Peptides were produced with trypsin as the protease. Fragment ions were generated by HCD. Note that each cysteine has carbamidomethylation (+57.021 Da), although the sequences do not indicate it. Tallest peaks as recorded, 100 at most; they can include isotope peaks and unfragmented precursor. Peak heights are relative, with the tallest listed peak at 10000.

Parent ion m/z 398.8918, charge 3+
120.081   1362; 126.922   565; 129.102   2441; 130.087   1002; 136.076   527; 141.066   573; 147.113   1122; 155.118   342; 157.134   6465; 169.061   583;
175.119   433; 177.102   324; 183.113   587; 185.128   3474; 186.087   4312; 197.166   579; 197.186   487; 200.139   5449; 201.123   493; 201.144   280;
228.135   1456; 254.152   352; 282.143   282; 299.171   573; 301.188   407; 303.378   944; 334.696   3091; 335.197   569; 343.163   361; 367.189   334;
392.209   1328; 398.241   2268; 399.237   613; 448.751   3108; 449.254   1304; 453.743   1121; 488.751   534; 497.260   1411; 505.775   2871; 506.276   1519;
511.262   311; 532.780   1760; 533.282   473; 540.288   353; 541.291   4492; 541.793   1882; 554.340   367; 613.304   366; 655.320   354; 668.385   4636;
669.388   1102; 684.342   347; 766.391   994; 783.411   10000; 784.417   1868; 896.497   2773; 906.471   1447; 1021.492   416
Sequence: LANLDNRPPGK
Reliability: confident, 99%
Elemental formula: C51H87N17O16; Monoisotopic mass: 1193.6517 Da; Precursor error: +1.6 ppm; Matched intensity: 81%; Backbone bonds with an ion: 8 of 10; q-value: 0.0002; Measured neutral mass: 1193.654 Da
Peak annotations:
ion	m/z
y(1)-H2O	129.102
y(1)-NH3	130.087
y(1)	147.113
a(2)	157.134
b(2)	185.128
internal-AN	186.087
internal-NL-CO	200.139
internal-NL-CO isotope	201.144
internal-NL	228.135
b(3)-NH3	282.143
b(3)	299.171
y(3)	301.188
y(6)^2+	334.696
y(6)^2+ isotope	335.197
internal-NLD	343.163
y(7)^2+	392.209
y(8)^2+	448.751
y(8)^2+ isotope	449.254
y(9)-NH3^2+	497.260
y(9)^2+	505.775
y(9)^2+ isotope	506.276
y(10)-NH3^2+	532.780
y(10)-NH3^2+ isotope	533.282
y(10)^2+	541.291
y(10)^2+ isotope	541.793
y(5)	554.340
y(6)	668.385
y(6) isotope	669.388
y(7)-NH3	766.391
y(7)	783.411
y(7) isotope	784.417
y(8)	896.497